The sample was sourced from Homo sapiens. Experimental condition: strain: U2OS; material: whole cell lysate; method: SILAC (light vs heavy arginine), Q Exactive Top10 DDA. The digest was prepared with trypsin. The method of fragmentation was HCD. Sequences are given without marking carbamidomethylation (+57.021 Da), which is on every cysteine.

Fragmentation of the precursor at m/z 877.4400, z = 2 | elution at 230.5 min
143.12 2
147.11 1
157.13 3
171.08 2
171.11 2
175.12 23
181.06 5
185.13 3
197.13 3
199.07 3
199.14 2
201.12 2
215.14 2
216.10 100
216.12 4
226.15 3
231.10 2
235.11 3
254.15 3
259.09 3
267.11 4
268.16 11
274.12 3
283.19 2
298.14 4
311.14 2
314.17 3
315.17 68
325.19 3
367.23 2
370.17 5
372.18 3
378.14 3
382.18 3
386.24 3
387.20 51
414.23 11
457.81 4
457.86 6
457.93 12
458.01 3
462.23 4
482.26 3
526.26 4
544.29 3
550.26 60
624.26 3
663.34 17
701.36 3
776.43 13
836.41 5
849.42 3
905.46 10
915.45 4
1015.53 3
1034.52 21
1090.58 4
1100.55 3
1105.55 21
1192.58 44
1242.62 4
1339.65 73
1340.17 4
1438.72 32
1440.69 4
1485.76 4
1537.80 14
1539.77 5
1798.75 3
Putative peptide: SQVVFSAEELIYPDR with an M+1 precursor, 0.90
Theoretical neutral mass: 1751.8730 Da; Matched intensity: 77%; Backbone bonds with an ion: 11 of 14; Protein's organism: Homo sapiens; Precursor neutral mass: 1752.865 Da (M+1 peak)
Ions assigned: y1+ +R 175.12, y3+ +PD 387.20, y4+ +Y 550.26, y5+ +I 663.34, y6+ +L 776.43, y8+ +EE 1034.52, y9+ +A 1105.55, y10+ +S 1192.58, y11+ +F 1339.65, y12+ +V 1438.72, y13+ +V 1537.80, b2+ +SQ 216.10, b3+ +V 315.17, b4+ +V 414.23, y3-NH3+ 370.17, b2-NH3+ 199.07, b3-NH3+ 298.14, b7-H2O+ 701.36, a4+ 386.24, int VV 199.14, int EE-CO 231.10, int FS 235.11, int EE 259.09